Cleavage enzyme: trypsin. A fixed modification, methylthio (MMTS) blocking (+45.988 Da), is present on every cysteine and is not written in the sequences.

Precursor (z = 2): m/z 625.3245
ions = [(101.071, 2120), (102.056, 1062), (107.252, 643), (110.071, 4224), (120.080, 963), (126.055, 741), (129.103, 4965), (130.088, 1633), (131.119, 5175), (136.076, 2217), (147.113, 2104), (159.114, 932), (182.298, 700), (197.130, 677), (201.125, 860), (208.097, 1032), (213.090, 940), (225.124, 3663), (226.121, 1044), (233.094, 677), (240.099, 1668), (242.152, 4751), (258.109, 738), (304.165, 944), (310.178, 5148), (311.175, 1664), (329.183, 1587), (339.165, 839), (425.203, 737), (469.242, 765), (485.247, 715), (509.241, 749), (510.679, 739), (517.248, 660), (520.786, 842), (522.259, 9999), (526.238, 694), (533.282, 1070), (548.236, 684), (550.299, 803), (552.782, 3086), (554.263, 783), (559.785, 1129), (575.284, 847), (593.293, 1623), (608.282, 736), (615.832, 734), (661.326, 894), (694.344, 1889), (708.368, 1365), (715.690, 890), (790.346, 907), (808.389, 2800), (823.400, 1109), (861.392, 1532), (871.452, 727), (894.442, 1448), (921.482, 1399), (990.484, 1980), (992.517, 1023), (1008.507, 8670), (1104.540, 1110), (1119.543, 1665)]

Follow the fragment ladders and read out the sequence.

The 2+ precursor at m/z 625.3245 corresponds to a neutral mass of 1248.634 Da.

y series (read from the C-terminus; start 19.018, water plus a proton):
y1 147.113: +128.095 = K
y2 310.178: +163.065 = Y
y3 425.203: +115.025 = D
y4 522.259: +97.056 = P
y5 593.293: +71.034 = A
y6 694.344: +101.051 = T
y7 808.389: +114.045 = N
y8 921.482: +113.093 = L/I
y9 1008.507: +87.025 = S
Subtracting the last y ion from MH+: 241.13 = possibly L/I + Q (order not shown)

b ladder as read from the N-terminus, with a proton (1.007) as the base:
b2 242.152: +241.145 = possibly L/I + Q (order not shown)
b3 329.183: +87.031 = S

So far the sequence reads {241.145}SLNTAPDYK, with masses in place of the unread parts. Any L could be I.

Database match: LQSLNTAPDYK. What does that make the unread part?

LQ accounts for the 241.145 gap (calc. 241.143).
The whole peptide comes to 1248.635 Da, against 1248.634 measured.

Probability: 99%
Peak labels:
101.071 → Imm-Q
129.103 → y1-H2O+
130.088 → y1-NH3+
136.076 → Imm-Y
147.113 → y1+
201.125 → internal SL
213.090 → internal PD
225.124 → b2-NH3+
242.152 → b2+
310.178 → y2+
311.175 → b3-H2O+
329.183 → b3+
339.165 → y6-NH3++
425.203 → y3+
522.259 → y4+
559.785 → y10-H2O++
575.284 → y5-H2O+
593.293 → y5+
694.344 → y6+
808.389 → y7+
921.482 → y8+
990.484 → y9-H2O+
1008.507 → y9+
1119.543 → y10-NH3+